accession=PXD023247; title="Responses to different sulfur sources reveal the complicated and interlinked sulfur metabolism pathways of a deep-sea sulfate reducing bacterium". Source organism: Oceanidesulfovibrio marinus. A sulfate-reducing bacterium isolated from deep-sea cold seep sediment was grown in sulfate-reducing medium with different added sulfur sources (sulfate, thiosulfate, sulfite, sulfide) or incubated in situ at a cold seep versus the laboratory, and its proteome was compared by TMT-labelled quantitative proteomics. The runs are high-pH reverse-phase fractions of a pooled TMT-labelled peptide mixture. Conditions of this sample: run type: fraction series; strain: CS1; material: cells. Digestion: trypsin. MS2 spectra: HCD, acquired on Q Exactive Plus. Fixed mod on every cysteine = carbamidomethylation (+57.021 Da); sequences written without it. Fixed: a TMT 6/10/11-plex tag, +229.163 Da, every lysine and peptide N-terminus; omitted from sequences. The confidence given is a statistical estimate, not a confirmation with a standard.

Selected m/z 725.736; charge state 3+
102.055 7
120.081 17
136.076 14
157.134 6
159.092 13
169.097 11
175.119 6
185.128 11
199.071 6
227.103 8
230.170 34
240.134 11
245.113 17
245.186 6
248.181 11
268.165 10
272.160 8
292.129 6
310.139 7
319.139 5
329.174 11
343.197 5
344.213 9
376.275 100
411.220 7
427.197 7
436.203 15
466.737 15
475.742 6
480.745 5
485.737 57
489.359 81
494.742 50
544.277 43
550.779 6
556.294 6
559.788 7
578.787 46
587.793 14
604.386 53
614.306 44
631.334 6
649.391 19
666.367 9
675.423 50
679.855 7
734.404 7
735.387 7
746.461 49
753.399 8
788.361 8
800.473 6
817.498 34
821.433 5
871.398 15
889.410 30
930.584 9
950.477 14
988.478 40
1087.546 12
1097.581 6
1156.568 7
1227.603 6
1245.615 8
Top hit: none found
Precursor neutral mass: 2174.186 Da